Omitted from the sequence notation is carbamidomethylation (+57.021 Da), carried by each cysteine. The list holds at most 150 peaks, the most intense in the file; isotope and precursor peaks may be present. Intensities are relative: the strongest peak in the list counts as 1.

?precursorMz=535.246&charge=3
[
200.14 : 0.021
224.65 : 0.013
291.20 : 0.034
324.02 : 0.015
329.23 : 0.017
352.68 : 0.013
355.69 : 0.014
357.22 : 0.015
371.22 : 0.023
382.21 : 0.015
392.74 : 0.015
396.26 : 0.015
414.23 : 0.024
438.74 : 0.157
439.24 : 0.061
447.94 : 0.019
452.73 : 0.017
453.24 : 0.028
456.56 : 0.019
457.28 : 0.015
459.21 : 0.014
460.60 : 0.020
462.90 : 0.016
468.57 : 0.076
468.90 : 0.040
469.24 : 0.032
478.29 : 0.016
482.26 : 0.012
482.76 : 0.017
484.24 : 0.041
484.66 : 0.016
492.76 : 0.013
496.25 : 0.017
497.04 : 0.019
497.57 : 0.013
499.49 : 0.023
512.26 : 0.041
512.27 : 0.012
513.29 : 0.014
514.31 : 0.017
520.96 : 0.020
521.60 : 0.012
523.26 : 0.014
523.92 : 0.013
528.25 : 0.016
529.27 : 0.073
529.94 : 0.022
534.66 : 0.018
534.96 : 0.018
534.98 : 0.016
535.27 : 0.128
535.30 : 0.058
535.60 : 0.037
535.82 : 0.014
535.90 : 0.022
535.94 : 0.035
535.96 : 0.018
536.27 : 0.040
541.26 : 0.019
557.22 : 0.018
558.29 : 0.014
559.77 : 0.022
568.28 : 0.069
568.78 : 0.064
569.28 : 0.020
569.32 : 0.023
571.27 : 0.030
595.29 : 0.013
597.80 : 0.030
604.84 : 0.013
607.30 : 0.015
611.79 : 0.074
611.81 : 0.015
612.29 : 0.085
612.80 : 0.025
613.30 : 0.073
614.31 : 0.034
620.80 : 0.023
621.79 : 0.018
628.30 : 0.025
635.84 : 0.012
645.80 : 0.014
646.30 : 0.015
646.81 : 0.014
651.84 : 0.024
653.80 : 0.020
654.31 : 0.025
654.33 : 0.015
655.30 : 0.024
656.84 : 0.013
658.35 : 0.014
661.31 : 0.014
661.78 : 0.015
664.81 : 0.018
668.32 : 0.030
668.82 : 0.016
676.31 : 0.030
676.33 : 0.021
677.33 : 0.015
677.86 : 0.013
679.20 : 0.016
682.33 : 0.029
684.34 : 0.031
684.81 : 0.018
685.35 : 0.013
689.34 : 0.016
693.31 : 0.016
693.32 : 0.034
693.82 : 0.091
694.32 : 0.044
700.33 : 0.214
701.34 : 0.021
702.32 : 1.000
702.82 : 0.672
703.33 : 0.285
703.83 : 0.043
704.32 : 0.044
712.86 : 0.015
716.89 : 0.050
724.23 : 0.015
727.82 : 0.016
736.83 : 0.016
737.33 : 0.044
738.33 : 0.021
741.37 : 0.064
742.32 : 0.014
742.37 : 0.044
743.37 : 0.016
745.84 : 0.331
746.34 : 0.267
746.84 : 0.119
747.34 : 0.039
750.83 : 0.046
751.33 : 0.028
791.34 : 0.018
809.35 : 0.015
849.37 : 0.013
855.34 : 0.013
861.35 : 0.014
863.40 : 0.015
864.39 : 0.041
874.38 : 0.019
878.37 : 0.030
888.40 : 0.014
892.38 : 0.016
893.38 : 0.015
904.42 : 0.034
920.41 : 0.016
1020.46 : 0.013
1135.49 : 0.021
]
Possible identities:
1) LSPRDDGYSTKDSY 99%
Modifications: none
Chemical formula: C68H102N18O27
Calculated mass: 1602.7162 Da
Explained intensity: 27%
Bonds covered: 7 of 13
Observed mass: 1602.716 Da
Residues the ladder does not order: R4-D6, S9-T10, K11-Y14
Assignments:
512.26 y4
700.33 y6
653.80 y11++
702.32 y12++
745.84 y13++
684.34 b6
741.37 b7
371.22 b7++
904.42 b8
682.33 y6-H2O
701.34 y6 isotope
742.32 b7 isotope

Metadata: Biological source: Homo sapiens. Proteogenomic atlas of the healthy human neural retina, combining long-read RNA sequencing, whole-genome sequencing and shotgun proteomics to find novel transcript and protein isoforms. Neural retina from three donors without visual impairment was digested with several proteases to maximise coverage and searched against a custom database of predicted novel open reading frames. Recorded for this sample: material: neural retina; clinical group: healthy (no visual impairment). Protease for the digest: chymotrypsin. For these measurements the instrument was timsTOF Pro 2. MS2 resolution: low (0.5 m/z tolerance).